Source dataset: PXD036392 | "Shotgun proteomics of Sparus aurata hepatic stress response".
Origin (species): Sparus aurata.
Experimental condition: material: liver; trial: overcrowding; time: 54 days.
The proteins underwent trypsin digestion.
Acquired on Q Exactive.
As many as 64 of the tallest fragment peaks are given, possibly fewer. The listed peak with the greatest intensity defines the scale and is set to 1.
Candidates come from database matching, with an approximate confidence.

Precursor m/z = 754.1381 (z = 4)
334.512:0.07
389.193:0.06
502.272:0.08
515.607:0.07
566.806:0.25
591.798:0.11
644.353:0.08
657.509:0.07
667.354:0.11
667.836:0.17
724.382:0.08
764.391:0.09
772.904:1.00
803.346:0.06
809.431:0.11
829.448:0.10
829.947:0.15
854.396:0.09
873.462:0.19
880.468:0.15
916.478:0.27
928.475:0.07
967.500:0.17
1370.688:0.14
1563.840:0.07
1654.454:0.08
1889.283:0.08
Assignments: 515.607 [y14^3] | 566.806 [y10^2] | 591.798 [b12^2] | 644.353 [b7-H2O] | 667.354 [internal PAHTIF] | 667.836 [y12^2] | 724.382 [y13^2] | 764.391 [y14-NH3^2] | 772.904 [y14^2] | 809.431 [b8] | 829.448 [y15^2] | 829.947 [y15^2+i] | 880.468 [b9] | 916.478 [y17^2] | 967.500 [b10]
Proposed sequence: AAPAHTIFASNTSSLPISDIASSTNRLDR
ID confidence: good
Not ruled out: none
PTMs: none
Calculated mass: 3012.5265 Da
Mass error: -1.1 ppm
Backbone bonds with an ion: 9 of 28
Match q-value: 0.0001
From protein: 3-hydroxyacyl-CoA dehydrogenase (HADH, A0A671WSK9)
Position in protein: 132-160
Measured neutral mass: 3012.523 Da